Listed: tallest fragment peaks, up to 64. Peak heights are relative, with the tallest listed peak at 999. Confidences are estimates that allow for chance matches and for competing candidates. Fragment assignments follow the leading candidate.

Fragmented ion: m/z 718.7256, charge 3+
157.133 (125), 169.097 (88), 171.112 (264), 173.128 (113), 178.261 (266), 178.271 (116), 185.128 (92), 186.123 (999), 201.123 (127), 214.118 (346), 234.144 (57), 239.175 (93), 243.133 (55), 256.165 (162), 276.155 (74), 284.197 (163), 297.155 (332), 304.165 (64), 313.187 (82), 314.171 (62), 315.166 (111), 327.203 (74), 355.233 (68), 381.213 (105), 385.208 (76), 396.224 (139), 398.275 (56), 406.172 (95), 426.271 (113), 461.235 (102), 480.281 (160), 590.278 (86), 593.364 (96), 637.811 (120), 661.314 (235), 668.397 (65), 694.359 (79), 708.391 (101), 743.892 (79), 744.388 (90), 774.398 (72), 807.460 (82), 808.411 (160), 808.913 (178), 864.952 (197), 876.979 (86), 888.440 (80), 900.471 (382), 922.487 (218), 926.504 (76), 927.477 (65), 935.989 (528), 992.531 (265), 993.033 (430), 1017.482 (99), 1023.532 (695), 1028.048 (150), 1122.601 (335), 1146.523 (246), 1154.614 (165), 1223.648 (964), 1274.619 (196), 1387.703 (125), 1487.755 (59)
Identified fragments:
276.155	y2 +EK
461.235	y4 +NA
590.278	y5 +E
661.314	y6 +A
774.398	y7 +L
888.440	y8 +N
1017.482	y9 +E
1146.523	y10 +E
1274.619	y11 +K
637.811	y11(2+)
1387.703	y12 +L
694.359	y12(2+)
743.892	y13(2+) +V
808.411	y14(2+) +E
864.952	y15(2+) +L
900.471	y16(2+) +A
935.989	y17(2+) +A
992.531	y18(2+) +I
1028.048	y19(2+) +A
171.112	b2 +VA
284.197	b3 +I
355.233	b4 +A
426.271	b5 +A
668.397	b7 +LE
927.477	y17-17(2+)
398.275	a5
256.165	internal AIA
314.171	internal ALE
327.203	internal AIAA
385.208	internal AALE
744.388	y13(2+)+i
808.913	y14(2+)+i
993.033	y18(2+)+i
Rank 1: VAIAALEVLKEENLAENAEK, probability 99%
Modified residues: none | Formula: C94H160N24O33 | Monoisotopic mass: 2153.1580 Da | Error: -1.4 ppm | Backbone bonds with an ion: 17 of 19 | Protein: Ornithine aminotransferase (OAT, A0A096NU53) | Neutral mass: 2153.155 Da | Residues the ladder does not order: N17-A18, E19-K20

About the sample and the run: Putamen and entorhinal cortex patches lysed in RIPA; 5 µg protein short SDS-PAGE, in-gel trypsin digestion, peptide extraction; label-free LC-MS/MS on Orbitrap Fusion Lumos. Recorded for this sample: organism: Papio (baboon). Peptides were generated by digestion with trypsin. Mass spectrometer Orbitrap Fusion Lumos, fragmentation HCD.